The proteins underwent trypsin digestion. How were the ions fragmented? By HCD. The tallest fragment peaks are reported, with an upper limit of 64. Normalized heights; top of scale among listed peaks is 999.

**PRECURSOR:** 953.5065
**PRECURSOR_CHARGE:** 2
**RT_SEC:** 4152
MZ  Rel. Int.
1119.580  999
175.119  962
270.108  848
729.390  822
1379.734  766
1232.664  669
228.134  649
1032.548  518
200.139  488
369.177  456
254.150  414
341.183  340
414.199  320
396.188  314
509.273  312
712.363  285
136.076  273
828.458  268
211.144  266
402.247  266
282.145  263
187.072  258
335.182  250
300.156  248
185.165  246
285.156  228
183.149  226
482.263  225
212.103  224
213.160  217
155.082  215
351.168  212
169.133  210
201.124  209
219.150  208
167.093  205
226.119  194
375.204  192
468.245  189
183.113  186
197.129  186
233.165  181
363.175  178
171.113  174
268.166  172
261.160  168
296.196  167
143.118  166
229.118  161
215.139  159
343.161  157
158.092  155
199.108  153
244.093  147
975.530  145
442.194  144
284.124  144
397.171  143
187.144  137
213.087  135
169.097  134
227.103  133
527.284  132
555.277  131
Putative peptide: EGINIFLSGFVPTENLR
Posterior probability: 99%
PTMs: none; Elemental formula: C87H136N22O26; Share of listed intensity explained: 62%; Precursor neutral mass: 1904.998 Da; Order taken from the database: E1-G2, P12-E14, N15-L16
Fragment annotation:
1119.580	y10
175.119	y1
729.390	y6
1379.734	y12
1232.664	y11
228.134	internal IN
1032.548	y9
200.139	internal IN-CO
414.199	b4
396.188	b4-H2O
509.273	b5-H2O
712.363	y6-NH3
828.458	y7
402.247	y3
282.145	b3-H2O
187.072	b2
300.156	b3
285.156	internal GIN
169.133	internal VP-CO
201.124	internal LS
375.204	internal NIF
183.113	internal LS-H2O
197.129	internal VP
233.165	internal IF-CO
171.113	internal GI
261.160	internal IF
143.118	internal GI-CO
158.092	y1-NH3
199.108	internal PT
244.093	internal EN
975.530	y8
442.194	internal PTEN
397.171	b4-NH3
527.284	b5
555.277	internal PTENL